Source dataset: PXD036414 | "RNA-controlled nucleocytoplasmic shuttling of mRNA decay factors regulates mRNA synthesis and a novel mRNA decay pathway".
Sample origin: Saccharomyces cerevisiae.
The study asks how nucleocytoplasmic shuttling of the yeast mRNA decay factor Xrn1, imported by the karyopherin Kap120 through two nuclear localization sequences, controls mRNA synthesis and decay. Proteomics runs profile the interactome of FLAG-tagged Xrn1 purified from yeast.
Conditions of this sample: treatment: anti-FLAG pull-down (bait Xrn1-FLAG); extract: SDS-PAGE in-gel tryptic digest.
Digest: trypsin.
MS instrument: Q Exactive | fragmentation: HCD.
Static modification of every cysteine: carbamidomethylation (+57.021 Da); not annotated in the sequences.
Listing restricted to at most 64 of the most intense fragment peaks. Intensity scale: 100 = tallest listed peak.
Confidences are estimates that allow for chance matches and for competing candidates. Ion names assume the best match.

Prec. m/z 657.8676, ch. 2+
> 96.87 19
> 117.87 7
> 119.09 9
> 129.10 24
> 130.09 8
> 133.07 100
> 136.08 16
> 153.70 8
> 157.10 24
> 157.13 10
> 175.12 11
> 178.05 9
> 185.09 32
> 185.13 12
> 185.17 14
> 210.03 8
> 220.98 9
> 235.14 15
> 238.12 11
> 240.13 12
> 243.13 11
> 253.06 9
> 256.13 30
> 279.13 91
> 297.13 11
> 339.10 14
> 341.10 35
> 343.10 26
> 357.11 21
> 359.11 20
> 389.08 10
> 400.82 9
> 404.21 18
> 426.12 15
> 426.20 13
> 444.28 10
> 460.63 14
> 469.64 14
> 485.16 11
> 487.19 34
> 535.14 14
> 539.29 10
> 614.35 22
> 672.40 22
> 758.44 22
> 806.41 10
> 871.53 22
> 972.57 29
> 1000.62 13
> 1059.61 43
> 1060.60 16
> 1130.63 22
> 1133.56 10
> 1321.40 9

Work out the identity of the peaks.
129.10 is y1-H2O; 130.09 is y1-NH3; 157.10 is a2; 185.09 is b2; 238.12 is b3-H2O; 256.13 is b3; 404.21 is y4; 426.20 is b5-H2O; 539.29 is b6-H2O; 614.35 is y12 2+; 758.44 is y7; 871.53 is y8; 972.57 is y9; 1059.61 is y10; 1130.63 is y11

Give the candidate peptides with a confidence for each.
SPASTIQILGAEK
How sure: 99%